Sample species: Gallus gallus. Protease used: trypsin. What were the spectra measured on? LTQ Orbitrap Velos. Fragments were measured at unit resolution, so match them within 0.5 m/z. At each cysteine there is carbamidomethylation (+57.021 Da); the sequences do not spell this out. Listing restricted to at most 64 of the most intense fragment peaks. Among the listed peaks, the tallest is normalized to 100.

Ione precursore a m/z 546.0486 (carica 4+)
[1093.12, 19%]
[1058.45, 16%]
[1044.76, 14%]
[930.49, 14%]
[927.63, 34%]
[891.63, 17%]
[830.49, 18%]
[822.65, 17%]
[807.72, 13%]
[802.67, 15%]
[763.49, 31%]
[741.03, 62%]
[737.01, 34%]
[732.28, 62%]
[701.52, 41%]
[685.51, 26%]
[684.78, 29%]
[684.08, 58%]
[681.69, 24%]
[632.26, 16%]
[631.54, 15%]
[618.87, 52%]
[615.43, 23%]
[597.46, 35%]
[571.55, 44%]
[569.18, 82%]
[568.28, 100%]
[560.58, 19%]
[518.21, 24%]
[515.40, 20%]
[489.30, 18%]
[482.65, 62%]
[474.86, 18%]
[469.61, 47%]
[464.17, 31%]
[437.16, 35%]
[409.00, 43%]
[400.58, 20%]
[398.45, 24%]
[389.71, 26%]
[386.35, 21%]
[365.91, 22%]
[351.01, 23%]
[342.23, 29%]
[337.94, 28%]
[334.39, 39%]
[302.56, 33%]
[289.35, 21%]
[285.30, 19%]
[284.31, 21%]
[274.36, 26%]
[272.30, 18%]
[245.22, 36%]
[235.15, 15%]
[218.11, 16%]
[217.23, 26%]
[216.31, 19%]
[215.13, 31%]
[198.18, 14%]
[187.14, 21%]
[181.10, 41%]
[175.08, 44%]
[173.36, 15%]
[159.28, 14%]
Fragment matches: y1 (175.08) | y2 (272.30) | y8(2+) (489.30) | y10(2+) (568.28) | y11(2+) (618.87) | y13(2+) (741.03) | b7 (701.52) | b8(2+) (409.00) | b2-H2O (198.18)
Candidate peptides:
  SKKGNSVDETGTSLIHVRPR: high, 99%
Modifications: none; Elemental formula: C91H157N31O31; Theoretical neutral mass: 2180.1662 Da; Precursor error: -0.4 ppm; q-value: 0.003; Precursor neutral mass: 2180.165 Da